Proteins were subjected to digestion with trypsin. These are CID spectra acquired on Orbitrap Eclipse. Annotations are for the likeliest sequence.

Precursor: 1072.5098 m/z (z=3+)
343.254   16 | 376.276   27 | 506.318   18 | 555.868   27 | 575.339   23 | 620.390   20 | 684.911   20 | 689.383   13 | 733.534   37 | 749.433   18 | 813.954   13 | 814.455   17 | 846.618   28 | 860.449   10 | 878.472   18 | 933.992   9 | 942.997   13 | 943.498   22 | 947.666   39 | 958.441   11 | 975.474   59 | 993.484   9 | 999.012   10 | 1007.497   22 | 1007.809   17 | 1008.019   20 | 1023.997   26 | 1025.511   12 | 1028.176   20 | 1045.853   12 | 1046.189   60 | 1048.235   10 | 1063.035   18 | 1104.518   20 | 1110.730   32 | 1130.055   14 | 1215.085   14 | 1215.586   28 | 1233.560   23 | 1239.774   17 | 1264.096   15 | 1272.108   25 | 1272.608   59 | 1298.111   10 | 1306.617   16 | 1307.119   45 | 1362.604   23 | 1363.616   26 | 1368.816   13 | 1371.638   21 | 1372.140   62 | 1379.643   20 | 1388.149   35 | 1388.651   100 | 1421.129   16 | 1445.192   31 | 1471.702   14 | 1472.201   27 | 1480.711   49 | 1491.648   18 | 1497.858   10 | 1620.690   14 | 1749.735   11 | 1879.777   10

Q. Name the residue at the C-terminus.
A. Lysine, K.

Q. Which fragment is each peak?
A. 376.28 y1; 733.53 y2; 846.62 y3; 947.67 y4; 1110.73 y5; 555.87 y5^2; 1239.77 y6; 620.39 y6^2; 1368.82 y7; 684.91 y7^2; 1497.86 y8; 749.43 y8^2; 813.95 y9^2; 878.47 y10^2; 943.00 y11^2; 1215.09 y16^2; 1272.11 y17^2; 343.25 b1; 506.32 b2; 933.99 y11-H2O^2; 999.01 y12-NH3^2; 1063.04 y13-H2O^2; 1306.62 y18-H3PO4^2; 1388.15 y19-H3PO4^2; 575.34 b3-H3PO4; 689.38 b4-H3PO4; 860.45 b6-H3PO4; 975.47 b7-H3PO4; 1104.52 b8-H3PO4; 1233.56 b9-H3PO4; 1362.60 b10-H3PO4; 1491.65 b11-H3PO4; 1620.69 b12-H3PO4; 1749.74 b13-H3PO4; 1371.64 b19-H3PO4^2; 814.46 y9^2 13C; 943.50 y11^2 13C; 1215.59 y16^2 13C; 1272.61 y17^2 13C; 1307.12 y18-H3PO4^2 13C; 1363.62 b10-H3PO4 13C; 1372.14 b19-H3PO4^2 13C; 1388.65 y19-H3PO4^2 13C

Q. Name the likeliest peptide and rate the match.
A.
#1 [TMT6plex]-IYS[Phospho]NGNDEEEEEEEEYTLK[TMT6plex]K[TMT6plex], high, 99%

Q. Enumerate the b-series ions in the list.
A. b1 and b2.

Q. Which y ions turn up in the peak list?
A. y1, y2, y3, y4, y5, y6, y7, y8, y9, y10, y11, y16 and y17.